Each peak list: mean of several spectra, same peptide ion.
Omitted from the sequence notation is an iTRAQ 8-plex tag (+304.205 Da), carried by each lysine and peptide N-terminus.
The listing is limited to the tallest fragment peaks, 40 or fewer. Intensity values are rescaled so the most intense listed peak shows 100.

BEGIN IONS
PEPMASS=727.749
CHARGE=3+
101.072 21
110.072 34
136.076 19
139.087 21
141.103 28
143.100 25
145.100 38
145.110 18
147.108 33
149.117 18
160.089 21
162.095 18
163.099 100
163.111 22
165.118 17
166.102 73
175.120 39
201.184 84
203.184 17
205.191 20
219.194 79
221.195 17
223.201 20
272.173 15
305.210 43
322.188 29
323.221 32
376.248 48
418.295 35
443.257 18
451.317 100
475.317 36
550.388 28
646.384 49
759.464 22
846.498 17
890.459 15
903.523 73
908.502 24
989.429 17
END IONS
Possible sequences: {"AVGNISGIASVDDQVK": "firm, 99%"}
Calculated monoisotopic mass: 2180.2262 Da
Bonds covered: 9 of 15
Protein: Potassium binding protein Kbp (kbp, P0ADE6)
Protein positions: 73-88
Peak annotations: 101.07 imm Q; 305.21 tag ion; 376.25 b1; 451.32 y1; 475.32 b2; 550.39 y2; 646.38 b4; 759.46 b5; 846.50 b6; 903.52 b7; 908.50 y5

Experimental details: The analysed material came from Escherichia coli. Tandem mass spectra were obtained by HCD.